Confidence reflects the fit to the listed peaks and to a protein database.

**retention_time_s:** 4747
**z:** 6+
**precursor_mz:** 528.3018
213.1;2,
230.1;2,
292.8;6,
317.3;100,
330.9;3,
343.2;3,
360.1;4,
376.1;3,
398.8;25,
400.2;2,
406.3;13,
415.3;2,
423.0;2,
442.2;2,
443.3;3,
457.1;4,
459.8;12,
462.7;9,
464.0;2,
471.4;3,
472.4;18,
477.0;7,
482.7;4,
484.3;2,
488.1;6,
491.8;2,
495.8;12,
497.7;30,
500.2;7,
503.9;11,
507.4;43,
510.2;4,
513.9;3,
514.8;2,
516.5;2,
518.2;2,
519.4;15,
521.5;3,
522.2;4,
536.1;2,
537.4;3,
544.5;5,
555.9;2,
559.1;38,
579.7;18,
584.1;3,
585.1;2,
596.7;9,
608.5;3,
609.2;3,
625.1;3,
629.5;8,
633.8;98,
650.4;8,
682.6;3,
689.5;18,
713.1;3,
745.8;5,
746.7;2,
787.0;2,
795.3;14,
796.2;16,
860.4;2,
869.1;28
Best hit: (tmt)-IDTHNIIVNQLVFPDPEK(tmt)PC(cam)K(tmt)
Confidence in the match: high
Also possible: -
Modified residues: a TMT 6/10/11-plex tag on the N-terminus, a TMT 6/10/11-plex tag on K18, carbamidomethylation on C20 and a TMT 6/10/11-plex tag on K21
Calculated mass: 3163.7672 Da
Precursor mass error: -0.0 ppm
Explained intensity: 34%
Bond coverage: 7 of 20
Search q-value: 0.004
Taxon: Mus musculus
Order taken from the database: D2-I6, I7-Q10, L11-V12, P14-E17, P19-K21
Annotation:
- y3++, 317.3
- b1, 343.2
- b6++, 462.7
- y4++, 495.8
- y10+++ or b3, 559.1
- y11+++, 596.7
- b10++, 689.5
- b12++, 795.3
- b13++, 869.1

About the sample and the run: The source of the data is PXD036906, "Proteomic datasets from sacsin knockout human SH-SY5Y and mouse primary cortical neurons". Derived from Mus musculus. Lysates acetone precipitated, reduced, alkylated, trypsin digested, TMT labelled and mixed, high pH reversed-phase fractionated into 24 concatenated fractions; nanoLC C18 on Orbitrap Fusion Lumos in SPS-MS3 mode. Peptides were produced with trypsin as the protease. The data were collected using CID fragmentation. MS2 resolution: low (0.5 m/z tolerance).